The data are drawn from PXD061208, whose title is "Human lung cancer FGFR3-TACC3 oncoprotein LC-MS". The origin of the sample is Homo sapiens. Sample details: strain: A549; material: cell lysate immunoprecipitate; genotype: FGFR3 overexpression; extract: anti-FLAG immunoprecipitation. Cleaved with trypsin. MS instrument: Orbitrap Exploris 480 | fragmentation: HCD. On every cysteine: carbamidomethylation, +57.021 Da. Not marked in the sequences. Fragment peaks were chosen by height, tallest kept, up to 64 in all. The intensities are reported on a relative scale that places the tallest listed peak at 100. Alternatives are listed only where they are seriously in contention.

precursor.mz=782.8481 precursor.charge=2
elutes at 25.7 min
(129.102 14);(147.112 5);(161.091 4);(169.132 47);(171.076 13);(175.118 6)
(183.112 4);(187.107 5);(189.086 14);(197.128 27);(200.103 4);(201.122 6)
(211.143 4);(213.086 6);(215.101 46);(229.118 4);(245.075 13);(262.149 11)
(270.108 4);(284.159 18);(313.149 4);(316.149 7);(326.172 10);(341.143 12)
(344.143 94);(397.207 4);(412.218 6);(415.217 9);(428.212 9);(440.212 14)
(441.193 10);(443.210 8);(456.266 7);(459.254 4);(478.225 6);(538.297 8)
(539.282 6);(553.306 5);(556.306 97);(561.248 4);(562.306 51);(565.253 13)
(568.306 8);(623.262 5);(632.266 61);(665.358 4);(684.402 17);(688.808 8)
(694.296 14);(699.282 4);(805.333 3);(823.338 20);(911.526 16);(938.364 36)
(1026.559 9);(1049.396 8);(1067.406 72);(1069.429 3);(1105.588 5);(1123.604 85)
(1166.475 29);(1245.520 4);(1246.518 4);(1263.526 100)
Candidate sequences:
1) STLPVEDEESSESR (99%)
Mods: none; Precursor error: -5.4 ppm; Explained intensity: 48%; Bond coverage: 11 of 13; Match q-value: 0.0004; Protein match: General transcription factor II-I (GTF2I, P78347); Residues: 7-20; Termini: one end was not made by the enzyme
Marked peaks: 161.09 is a2, 171.08 is b2-H2O, 175.12 is y1, 189.09 is b2, 262.15 is y2, 284.16 is b3-H2O, 344.14 is internal VED, 441.19 is internal PVED, 478.23 is y4, 565.25 is y5, 623.26 is y11-H2O++, 632.27 is y11++, 688.81 is y12++, 694.30 is y6, 699.28 is internal PVEDEE, 805.33 is y7-H2O, 823.34 is y7, 938.36 is y8, 1049.40 is y9-H2O, 1067.41 is y9, 1166.48 is y10, 1245.52 is y11-H2O, 1246.52 is y11-H2O M+1, 1263.53 is y11